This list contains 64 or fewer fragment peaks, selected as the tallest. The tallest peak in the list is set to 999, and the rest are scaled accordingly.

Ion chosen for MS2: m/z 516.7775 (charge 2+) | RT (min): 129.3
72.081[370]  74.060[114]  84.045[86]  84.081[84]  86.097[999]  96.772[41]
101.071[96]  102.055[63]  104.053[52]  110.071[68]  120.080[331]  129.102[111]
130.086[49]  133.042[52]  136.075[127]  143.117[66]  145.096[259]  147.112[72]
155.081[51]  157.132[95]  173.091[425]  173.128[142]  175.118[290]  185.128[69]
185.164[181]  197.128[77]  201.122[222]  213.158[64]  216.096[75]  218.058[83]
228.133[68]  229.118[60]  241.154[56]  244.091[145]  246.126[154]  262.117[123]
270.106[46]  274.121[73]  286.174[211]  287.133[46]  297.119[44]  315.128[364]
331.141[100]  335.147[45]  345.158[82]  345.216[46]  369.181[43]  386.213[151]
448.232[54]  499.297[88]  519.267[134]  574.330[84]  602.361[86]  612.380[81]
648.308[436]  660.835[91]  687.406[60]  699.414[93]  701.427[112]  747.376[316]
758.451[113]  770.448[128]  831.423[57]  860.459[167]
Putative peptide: TALVEALC[Carbamidomethyl]R
Chance of being right: 0.99
Not ruled out: nothing close
Formula: C43H77N13O14S
Precursor mass error: -2.8 ppm
Intensity explained: 58%
Bonds covered: 7 of 8
Order taken from the database: T1-A2
Labelled peaks:
y1: 175.12
y2: 335.15
y3: 448.23
y4: 519.27
y5: 648.31
y6: 747.38
y7: 860.46
b2: 173.09
b3: 286.17
b2-H2O: 155.08
a1: 74.06
a2: 145.10
int AL-CO: 157.13
int AL: 185.13
int LV-CO: 185.16
int VE-CO: 201.12
int LV: 213.16
int VE: 229.12
int LC[Carbamidomethyl]-CO: 246.13
int LC[Carbamidomethyl]: 274.12
int ALC[Carbamidomethyl]: 345.16
immonium V: 72.08
immonium E-H2O: 84.05
immonium L/I: 86.10
immonium E: 102.06
immonium C(cam): 133.04

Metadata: Experimental condition: organism: Synechococcus; treatment: cyanophage infection. The proteins underwent trypsin digestion. Instrument: Q Exactive (fragmentation by HCD).